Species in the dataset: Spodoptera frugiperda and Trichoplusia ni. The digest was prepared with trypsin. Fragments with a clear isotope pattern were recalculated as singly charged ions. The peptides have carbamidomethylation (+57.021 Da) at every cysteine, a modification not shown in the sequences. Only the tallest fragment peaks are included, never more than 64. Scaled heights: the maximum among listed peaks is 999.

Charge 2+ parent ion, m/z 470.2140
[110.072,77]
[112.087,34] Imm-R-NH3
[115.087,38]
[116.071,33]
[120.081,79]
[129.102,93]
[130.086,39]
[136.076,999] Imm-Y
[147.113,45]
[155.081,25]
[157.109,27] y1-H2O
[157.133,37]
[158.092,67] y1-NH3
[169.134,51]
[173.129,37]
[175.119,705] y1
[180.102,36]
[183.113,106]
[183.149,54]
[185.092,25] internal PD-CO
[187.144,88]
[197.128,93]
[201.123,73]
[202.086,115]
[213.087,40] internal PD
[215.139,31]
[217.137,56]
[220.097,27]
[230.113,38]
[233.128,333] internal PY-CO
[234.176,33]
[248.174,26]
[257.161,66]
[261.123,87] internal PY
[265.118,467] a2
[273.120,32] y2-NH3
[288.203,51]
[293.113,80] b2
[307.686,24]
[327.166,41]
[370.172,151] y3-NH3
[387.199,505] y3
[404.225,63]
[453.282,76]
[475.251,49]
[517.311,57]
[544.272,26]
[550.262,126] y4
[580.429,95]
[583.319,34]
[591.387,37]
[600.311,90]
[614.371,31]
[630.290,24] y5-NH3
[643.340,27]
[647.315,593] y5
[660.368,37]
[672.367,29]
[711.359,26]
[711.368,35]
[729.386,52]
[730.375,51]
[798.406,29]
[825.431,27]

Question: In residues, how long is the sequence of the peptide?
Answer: The peptide has 7 residues.

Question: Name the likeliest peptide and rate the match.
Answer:
- YEPYPDR (confidence 90%)